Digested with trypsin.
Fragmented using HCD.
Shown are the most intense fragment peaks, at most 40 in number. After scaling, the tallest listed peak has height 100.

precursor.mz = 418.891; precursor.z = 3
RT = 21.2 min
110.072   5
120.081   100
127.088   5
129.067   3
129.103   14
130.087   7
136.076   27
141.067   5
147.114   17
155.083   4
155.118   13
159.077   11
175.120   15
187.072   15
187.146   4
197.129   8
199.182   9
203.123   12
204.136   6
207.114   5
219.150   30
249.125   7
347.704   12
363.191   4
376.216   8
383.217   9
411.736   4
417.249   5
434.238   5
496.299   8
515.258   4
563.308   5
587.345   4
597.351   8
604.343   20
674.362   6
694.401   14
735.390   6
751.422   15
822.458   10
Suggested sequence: FVGEAGPTLHAR - firm, 99%
Mods: none
Calculated mass: 1253.6517 Da
Bond coverage: 7 of 11
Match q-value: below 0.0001
Peak identities:
110.072   5 "imm. H"
120.081   100 "imm. F"
127.088   5 "GP-CO internal"
129.067   3 "AG internal"
129.103   14 "?"
130.087   7 "?"
136.076   27 "?"
141.067   5 "?"
147.114   17 "?"
155.083   4 "GP internal"
155.118   13 "?"
159.077   11 "GE-CO internal"
175.120   15 "y1"
187.072   15 "GE internal"
187.146   4 "?"
197.129   8 "?"
199.182   9 "?"
203.123   12 "?"
204.136   6 "?"
207.114   5 "?"
219.150   30 "a2"
249.125   7 "?"
347.704   12 "y6(2+)"
363.191   4 "?"
376.216   8 "y7(2+)"
383.217   9 "y3"
411.736   4 "y8(2+)"
417.249   5 "?"
434.238   5 "?"
496.299   8 "y4"
515.258   4 "?"
563.308   5 "?"
587.345   4 "?"
597.351   8 "y5"
604.343   20 "?"
674.362   6 "?"
694.401   14 "y6"
735.390   6 "?"
751.422   15 "y7"
822.458   10 "y8"